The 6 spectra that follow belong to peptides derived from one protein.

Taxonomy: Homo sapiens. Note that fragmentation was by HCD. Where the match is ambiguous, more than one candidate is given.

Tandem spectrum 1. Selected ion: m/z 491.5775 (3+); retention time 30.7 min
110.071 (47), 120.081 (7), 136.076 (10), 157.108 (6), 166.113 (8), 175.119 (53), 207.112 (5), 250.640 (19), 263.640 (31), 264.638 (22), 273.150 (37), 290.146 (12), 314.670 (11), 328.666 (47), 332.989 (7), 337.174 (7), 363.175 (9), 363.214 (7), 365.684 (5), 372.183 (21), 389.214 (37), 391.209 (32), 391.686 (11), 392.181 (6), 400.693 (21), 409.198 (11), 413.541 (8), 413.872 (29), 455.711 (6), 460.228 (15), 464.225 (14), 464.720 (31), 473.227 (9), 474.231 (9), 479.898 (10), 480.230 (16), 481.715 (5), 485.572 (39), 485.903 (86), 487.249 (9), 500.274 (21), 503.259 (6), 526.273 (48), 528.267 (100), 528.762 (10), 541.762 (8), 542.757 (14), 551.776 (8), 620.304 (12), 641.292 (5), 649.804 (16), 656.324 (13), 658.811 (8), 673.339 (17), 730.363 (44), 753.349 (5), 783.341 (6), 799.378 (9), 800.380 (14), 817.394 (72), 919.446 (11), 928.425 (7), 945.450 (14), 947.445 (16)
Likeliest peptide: RYAHQSGFHVDR - secure, 99%
Peak annotations:
y1: 175.119
y2: 290.146
y3: 389.214
y4: 526.273
y4(2+): 263.640
y5: 673.339
y5(2+): 337.174
y6: 730.363
y6(2+): 365.684
y7: 817.394
y7(2+): 409.198
y8: 945.450
y8(2+): 473.227
y9(2+): 541.762
y11(2+): 658.811
b3: 391.209
b4: 528.267
b4(2+): 264.638
b5: 656.324
b5(2+): 328.666
b6(2+): 372.183
b7: 800.380
b7(2+): 400.693
b8: 947.445
b8(2+): 474.231
b9(2+): 542.757
b11(2+): 649.804
y1-H2O: 157.108
y7-H2O: 799.378
y8-NH3: 928.425
y8-H2O(2+): 464.225
y8-NH3(2+): 464.720
b6-H2O(2+): 363.175
b7-H2O(2+): 391.686
b7-NH3(2+): 392.181
b11-NH3(2+): 641.292
a3: 363.214
a4: 500.274
precursor-H2O(3+): 485.572
precursor-NH3(3+): 485.903
Imm-H: 110.071
Imm-F: 120.081
Imm-Y: 136.076

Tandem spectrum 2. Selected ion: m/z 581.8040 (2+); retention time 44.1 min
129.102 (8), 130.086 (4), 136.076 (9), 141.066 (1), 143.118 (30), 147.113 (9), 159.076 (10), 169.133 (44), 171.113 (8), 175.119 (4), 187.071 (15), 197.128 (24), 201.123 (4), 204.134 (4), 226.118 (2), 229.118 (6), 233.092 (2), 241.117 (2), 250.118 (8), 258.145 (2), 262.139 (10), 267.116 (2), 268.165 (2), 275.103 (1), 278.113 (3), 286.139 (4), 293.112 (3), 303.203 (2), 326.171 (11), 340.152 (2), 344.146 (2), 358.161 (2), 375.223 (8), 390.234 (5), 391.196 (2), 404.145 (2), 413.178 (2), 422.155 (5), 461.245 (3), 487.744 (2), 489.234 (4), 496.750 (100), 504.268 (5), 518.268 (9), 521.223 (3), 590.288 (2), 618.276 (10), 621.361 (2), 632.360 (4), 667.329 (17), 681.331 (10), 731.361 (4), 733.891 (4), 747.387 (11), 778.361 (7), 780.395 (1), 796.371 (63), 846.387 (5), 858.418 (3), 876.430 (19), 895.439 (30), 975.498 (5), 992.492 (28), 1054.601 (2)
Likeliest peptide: GLPVEYEIDK - secure, 99%
Peak annotations:
y1: 147.113
y2: 262.139
y3: 375.223
y4: 504.268
y5: 667.329
y6: 796.371
y7: 895.439
y8: 992.492
y8(2+): 496.750
b2: 171.113
b3: 268.165
y1-H2O: 129.102
y1-NH3: 130.086
y6-H2O: 778.361
y8-H2O(2+): 487.744
a2: 143.118
int PV-CO: 169.133
int PV: 197.128
int VE-CO: 201.123
int VE: 229.118
int EY-H2O: 275.103
int EY: 293.112
int PVE: 326.171
int EID-H2O: 340.152
int EID: 358.161
int EYE-H2O: 404.145
int EYE: 422.155
int PVEY: 489.234
int VEYE: 521.223
int PVEYE: 618.276
int PVEYEI: 731.361
Imm-Y: 136.076

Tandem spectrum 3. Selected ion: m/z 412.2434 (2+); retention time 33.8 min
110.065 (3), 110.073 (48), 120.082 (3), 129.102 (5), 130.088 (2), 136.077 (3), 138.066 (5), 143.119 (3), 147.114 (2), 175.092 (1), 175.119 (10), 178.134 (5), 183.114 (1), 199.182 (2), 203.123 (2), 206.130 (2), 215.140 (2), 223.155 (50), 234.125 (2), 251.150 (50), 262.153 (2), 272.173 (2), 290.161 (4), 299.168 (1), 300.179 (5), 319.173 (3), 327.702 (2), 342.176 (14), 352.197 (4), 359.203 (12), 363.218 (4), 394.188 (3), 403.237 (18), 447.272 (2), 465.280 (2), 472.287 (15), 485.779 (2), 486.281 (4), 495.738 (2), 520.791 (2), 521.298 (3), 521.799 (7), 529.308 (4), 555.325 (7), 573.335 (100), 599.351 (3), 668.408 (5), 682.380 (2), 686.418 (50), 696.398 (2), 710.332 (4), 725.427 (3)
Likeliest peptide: HLTIPSR - secure, 99%
Peak annotations:
y1: 175.119
y2: 262.153
y3: 359.203
y4: 472.287
y5: 573.335
y6: 686.418
b2: 251.150
b3: 352.197
b4: 465.280
y3-NH3: 342.176
y5-H2O: 555.325
y6-H2O: 668.408
b4-H2O: 447.272
a2: 223.155
precursor-H2O(2+): 403.237
int LT: 215.140
Imm-H: 110.073

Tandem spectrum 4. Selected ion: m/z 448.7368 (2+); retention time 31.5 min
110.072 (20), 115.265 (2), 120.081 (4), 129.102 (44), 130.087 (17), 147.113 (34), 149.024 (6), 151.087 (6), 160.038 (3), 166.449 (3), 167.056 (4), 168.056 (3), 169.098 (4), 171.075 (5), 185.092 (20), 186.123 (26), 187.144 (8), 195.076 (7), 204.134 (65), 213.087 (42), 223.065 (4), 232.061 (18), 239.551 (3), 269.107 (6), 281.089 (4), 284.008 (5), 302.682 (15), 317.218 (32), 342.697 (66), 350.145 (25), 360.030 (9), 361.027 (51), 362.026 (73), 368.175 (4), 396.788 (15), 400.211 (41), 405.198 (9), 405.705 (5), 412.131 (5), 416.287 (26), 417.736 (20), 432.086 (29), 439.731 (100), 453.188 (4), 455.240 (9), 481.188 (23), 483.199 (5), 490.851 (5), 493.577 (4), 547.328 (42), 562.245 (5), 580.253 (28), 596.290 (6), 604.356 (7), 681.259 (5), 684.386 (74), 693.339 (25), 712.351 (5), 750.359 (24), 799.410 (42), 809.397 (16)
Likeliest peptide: PDHMVLGK - secure, 99%
Peak annotations:
y1: 147.113
y2: 204.134
y3: 317.218
y4: 416.287
y5: 547.328
y6: 684.386
y6(2+): 342.697
y7: 799.410
y7(2+): 400.211
b2: 213.087
b3: 350.145
b4: 481.188
b5: 580.253
b6: 693.339
b7: 750.359
y1-H2O: 129.102
y1-NH3: 130.087
y2-H2O: 186.123
b2-H2O: 195.076
b5-H2O: 562.245
a2: 185.092
a4: 453.188
precursor-H2O(2+): 439.731
int HM: 269.107
int HMV: 368.175
int DHMV: 483.199
Imm-H: 110.072

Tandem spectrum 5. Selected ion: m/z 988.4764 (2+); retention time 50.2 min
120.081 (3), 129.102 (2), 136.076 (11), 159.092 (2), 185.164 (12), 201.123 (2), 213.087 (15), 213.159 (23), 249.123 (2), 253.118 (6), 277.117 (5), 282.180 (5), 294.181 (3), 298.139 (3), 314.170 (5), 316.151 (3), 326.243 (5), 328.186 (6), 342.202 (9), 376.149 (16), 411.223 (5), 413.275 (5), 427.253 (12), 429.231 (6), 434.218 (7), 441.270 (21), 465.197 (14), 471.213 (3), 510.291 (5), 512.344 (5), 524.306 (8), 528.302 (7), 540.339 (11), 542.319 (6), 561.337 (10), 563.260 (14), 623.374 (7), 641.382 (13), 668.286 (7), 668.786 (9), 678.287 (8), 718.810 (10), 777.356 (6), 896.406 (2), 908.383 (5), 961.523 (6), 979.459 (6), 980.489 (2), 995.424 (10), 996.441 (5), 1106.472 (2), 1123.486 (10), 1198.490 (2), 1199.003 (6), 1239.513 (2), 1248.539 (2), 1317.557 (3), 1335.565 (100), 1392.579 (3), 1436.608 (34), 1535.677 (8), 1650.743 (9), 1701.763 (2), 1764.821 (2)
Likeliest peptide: VLLDVTPDQSMVDEGMAR - secure, 99%
Peak annotations:
y4: 434.218
y5: 563.260
y6: 678.287
y7: 777.356
y9: 995.424
y10: 1123.486
y12: 1335.565
y12(2+): 668.286
y13: 1436.608
y13(2+): 718.810
y14: 1535.677
b2: 213.159
b3: 326.243
b4: 441.270
b5: 540.339
b6: 641.382
y12-H2O: 1317.557
b6-H2O: 623.374
a2: 185.164
a4: 413.275
a5: 512.344
int VT: 201.123
int PD: 213.087
int DVT-H2O: 298.139
int DVT: 316.151
int LDV: 328.186
int LLD: 342.202
int LDVT: 429.231
y12(2+)+i: 668.786

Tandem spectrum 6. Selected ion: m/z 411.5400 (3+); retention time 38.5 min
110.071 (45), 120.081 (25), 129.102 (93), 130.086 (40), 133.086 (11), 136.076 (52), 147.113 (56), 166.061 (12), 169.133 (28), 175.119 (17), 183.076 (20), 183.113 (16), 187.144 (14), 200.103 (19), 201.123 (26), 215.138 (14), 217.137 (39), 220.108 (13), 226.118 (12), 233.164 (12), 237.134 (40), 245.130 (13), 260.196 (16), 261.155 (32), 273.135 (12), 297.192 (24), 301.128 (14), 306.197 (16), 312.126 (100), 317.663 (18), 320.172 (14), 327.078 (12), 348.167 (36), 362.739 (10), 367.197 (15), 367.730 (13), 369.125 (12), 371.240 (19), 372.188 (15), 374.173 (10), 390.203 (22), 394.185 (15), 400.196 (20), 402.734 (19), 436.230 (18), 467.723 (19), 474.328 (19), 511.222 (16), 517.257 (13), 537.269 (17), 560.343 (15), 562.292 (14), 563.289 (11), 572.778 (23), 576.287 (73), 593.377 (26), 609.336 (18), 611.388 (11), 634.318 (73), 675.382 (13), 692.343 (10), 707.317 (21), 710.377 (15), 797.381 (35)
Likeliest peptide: AQVHYPFENK - secure, 99%
Peak annotations:
y1: 147.113
y2: 261.155
y4: 537.269
y5: 634.318
y5(2+): 317.663
y6: 797.381
y7(2+): 467.723
y8(2+): 517.257
b2: 200.103
b4: 436.230
y1-H2O: 129.102
y1-NH3: 130.086
y3-H2O: 372.188
y9-NH3(2+): 572.778
b2-NH3: 183.076
int PFE: 374.173
int VHY: 400.196
Imm-H: 110.071
Imm-F: 120.081
Imm-Y: 136.076

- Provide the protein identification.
  Isoleucine--tRNA ligase, cytoplasmic (IARS1, P41252).

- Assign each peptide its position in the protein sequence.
  RYAHQSGFHVDR (70-81), GLPVEYEIDK (89-98), HLTIPSR (505-511), AQVHYPFENK (536-545), PDHMVLGK (896-903), VLLDVTPDQSMVDEGMAR (971-988).

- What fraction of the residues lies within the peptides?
  65 of 1262 residues (5%).